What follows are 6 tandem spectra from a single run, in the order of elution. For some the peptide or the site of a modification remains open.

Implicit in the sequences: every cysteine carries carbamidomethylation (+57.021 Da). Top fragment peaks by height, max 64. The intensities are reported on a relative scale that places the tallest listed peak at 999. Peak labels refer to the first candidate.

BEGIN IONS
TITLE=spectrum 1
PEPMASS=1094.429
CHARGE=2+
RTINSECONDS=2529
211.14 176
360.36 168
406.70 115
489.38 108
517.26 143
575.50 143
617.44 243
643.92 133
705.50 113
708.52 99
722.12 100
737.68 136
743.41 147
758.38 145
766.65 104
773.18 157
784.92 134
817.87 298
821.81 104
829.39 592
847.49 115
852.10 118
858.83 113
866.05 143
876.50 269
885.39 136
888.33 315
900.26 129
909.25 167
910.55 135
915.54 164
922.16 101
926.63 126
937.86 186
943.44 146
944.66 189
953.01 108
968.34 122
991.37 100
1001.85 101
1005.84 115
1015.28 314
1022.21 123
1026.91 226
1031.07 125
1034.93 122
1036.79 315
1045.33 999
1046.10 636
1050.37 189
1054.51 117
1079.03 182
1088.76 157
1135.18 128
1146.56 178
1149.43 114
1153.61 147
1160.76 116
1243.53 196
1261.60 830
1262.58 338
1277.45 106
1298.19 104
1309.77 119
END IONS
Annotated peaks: y12^2 (708.52), y15^2 +ADE (866.05), b8 (888.33), b10 +EE (1146.56), b11 +D (1261.60), y5-NH3 (517.26), y6-H3PO4 (617.44), y8-H3PO4 (829.39), b2-NH3 (211.14), b11-H2O (1243.53), b7 or y13^2 (773.18), parent-H3PO4^2 (1045.33), b11 M+1 (1262.58)
Shortlist:
#1 ARDDADEDEEDPDT(ph)RSSGK, probability 0.55
#2 ARDDADEDEEDPDTRS(ph)SGK, probability 0.25
#3 ARDDADEDEEDPDTRSS(ph)GK, probability 0.20
The doubt is over which residue is modified.

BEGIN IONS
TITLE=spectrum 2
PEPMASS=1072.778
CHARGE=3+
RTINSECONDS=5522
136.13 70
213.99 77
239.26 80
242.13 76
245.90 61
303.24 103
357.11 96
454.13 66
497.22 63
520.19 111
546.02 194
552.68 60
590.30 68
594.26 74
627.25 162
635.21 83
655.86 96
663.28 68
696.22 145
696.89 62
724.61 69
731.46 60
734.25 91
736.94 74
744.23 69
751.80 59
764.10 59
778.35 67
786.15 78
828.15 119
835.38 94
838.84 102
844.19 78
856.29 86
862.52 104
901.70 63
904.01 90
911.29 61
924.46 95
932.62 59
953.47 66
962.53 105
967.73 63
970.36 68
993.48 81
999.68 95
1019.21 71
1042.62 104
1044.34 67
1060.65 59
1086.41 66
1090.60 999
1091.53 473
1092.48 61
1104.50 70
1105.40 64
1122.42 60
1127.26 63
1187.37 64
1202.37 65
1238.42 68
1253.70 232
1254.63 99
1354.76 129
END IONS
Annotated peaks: y2 +RK (303.24), y7 (862.52), y8 +M (993.48), y9 +P (1090.60), y9^2 (546.02), y10 +Y (1253.70), y10^2 (627.25), y11 +T (1354.76), b9 (1202.37), b5-H3PO4 (590.30), b9-H3PO4 (1104.50), b9-H3PO4^2 (552.68), b12-H3PO4^2 (696.22), Y immonium (136.13), y9 M+1 (1091.53), y10 M+1 (1254.63)
Shortlist:
#1 M(ox)S(ph)DEEHTFETADAGSSATYPMQCSALRK, probability 0.40
#2 M(ox)SDEEHT(ph)FETADAGSSATYPMQCSALRK, probability 0.30
#3 M(ox)SDEEHTFET(ph)ADAGSSATYPMQCSALRK, probability 0.10
The doubt is over which residue is modified.

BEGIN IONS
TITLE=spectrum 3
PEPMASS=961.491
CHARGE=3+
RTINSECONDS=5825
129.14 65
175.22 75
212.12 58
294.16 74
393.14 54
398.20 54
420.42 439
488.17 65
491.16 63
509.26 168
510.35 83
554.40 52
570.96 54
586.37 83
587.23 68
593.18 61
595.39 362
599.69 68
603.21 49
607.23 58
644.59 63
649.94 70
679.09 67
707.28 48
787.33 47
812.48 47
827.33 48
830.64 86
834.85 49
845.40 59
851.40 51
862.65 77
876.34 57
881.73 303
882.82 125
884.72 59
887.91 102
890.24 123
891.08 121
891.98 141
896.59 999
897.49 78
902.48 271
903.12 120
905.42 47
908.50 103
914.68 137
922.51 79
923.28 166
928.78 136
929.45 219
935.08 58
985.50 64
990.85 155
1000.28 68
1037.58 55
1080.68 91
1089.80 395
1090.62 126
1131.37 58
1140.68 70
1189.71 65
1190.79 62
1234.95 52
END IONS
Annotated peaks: y1 +R (175.22), y5 (586.37), y7^2 +PR (420.42), y16^2 (891.98), b5 (607.23), b8 +PTP (902.48), y8-H3PO4 (908.50), y11-H3PO4 (1189.71), b5-H3PO4 (509.26), b7-H3PO4 (707.28), b9-H3PO4 (905.42), b9-H2O (985.50), b18-H3PO4^2 (890.24), y16^3 or y11-H3PO4^2 (595.39), y19-H3PO4^2 or y18^2 (990.85), y21-H3PO4^2 or y20^2 (1089.80), parent-H3PO4^3 (928.78)
Shortlist:
#1 TPART(ph)PTPTPPVVAEPAIS(ph)PRPVSQR, probability 0.50
#2 T(ph)PARTPTPTPPVVAEPAIS(ph)PRPVSQR, probability 0.40
#3 TPARTPT(ph)PTPPVVAEPAIS(ph)PRPVSQR, probability 0.05
The doubt is over which residue is modified.

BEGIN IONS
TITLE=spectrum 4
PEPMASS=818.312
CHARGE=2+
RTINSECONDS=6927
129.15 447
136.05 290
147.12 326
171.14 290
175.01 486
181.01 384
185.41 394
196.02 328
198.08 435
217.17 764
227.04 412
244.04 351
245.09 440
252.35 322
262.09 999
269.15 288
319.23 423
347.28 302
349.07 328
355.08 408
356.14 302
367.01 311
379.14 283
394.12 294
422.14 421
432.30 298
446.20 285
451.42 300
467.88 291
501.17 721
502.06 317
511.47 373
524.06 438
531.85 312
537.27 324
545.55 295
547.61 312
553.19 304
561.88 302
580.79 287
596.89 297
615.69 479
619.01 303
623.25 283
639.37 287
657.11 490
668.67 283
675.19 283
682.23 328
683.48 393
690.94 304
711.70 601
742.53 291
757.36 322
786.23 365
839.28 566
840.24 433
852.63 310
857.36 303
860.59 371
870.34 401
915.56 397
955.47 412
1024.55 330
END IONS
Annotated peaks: y1 +K (147.12), y3 +GD (319.23), y4 +I (432.30), y8 (860.59), b3 +M(ox)NS (349.07), y1-H2O (129.15), y7-H3PO4 (675.19), y2 or b2 (262.09)
Shortlist:
#1 M(ox)NSS(ph)FLSSSS(ph)IGDK, probability 0.40
#2 M(ox)NSS(ph)FLSSS(ph)SIGDK, probability 0.15
#3 M(ox)NSSFLS(ph)SSS(ph)IGDK, probability 0.15
#4 M(ox)NSS(ph)FLSS(ph)SSIGDK, probability 0.10
The doubt is over which residue is modified.

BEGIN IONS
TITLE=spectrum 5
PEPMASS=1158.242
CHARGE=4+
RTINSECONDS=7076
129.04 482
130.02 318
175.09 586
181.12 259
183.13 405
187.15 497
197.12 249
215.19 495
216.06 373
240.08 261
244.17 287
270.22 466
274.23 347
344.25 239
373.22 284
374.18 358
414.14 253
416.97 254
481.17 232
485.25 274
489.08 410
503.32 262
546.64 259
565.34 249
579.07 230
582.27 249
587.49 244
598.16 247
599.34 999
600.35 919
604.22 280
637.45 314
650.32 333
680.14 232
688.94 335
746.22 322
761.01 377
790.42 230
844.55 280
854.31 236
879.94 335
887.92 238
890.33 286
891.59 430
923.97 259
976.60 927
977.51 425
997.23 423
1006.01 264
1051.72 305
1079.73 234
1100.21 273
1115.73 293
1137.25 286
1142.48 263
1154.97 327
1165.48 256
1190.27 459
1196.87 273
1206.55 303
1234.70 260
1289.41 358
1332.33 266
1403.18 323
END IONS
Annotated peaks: nothing assigned
Shortlist: no reliable match

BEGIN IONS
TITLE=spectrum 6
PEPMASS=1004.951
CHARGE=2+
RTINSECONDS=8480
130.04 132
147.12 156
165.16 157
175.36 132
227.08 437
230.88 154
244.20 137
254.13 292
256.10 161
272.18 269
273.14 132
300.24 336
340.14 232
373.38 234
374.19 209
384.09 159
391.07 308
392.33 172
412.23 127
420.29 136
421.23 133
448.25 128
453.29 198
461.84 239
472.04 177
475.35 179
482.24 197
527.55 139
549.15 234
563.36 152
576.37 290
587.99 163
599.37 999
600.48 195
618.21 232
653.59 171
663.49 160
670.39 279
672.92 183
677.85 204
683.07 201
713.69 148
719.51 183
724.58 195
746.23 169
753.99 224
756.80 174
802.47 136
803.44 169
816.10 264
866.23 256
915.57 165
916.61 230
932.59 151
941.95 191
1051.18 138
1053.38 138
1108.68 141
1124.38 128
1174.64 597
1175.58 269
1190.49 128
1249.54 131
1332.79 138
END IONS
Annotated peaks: y1 +K (147.12), y3 +IL (373.38), y5 +PE (599.37), y6 +A (670.39), y10 (1174.64), y10^2 (587.99), y12 +GT (1332.79), y1-NH3 (130.04), b3-H3PO4 (272.18), b10-H2O (1190.49), y5 M+1 (600.48), y10 M+1 (1175.58)
Shortlist:
#1 TS(ph)TFCGTPEFMAPEILK, probability 0.30
#2 TST(ph)FCGTPEFMAPEILK, probability 0.30
#3 T(ph)STFCGTPEFMAPEILK, probability 0.25
#4 TSTFCGT(ph)PEFMAPEILK, probability 0.15
The doubt is over which residue is modified.

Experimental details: The sample originates from Saccharomyces cerevisiae. Proteins reduced/alkylated (TCEP, iodoacetamide), digested with LysC then trypsin, C18 desalted, phosphopeptides enriched with Ti(IV)-IMAC (flow-through kept for total protein); label-free LC-MS/MS on Orbitrap Fusion Lumos. Proteolytic enzyme: trypsin. The measurements were made on Orbitrap Fusion Lumos. Low-resolution MS/MS; allow 0.5 m/z on fragment masses.